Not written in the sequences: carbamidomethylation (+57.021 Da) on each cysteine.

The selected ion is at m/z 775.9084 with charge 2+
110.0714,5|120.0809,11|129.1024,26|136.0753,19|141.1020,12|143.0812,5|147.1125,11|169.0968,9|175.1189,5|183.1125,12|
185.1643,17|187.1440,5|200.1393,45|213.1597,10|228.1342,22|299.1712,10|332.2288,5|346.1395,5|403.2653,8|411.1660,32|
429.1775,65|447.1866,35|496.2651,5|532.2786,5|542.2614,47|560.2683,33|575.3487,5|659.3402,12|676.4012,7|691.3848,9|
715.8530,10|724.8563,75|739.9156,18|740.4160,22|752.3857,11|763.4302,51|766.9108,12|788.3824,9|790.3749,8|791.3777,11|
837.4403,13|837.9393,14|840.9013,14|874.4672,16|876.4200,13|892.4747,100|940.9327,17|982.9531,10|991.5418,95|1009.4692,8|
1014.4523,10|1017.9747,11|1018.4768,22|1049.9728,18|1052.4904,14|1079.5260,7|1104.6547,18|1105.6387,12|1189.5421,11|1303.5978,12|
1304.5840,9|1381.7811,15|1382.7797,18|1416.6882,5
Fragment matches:
imm F: 120.0809
y1-H2O+: 129.1024
y1+: 147.1125
internal-LV-CO: 185.1643
internal-LV: 213.1597
y3+: 332.2288
b3+: 346.1395
y4+: 403.2653
b4-H2O+: 429.1775
b4+: 447.1866
a5+: 532.2786
b5-H2O+: 542.2614
b5+: 560.2683
y6+: 575.3487
b6+: 659.3402
y7+: 676.4012
y8+: 763.4302
b7+: 788.3824
y9-H2O+: 874.4672
y9+: 892.4747
y10+: 991.5418
Candidate sequences: {"(pyro)-QFSTLVESTATAGKK": 0.99}
PTMs: cyclisation to pyroglutamate on the N-terminus
Molecular formula: C68H111N17O24
Monoisotopic mass: 1549.7988 Da
Precursor mass error: +2.2 ppm
Share of listed intensity explained: 48%
Taxon: Homo sapiens
Precursor neutral mass: 1549.802 Da

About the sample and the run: Taxon: Homo sapiens. Recorded for this sample: strain: HEK293T; material: cells. Peptides were produced with trypsin as the protease. Frag. method: HCD.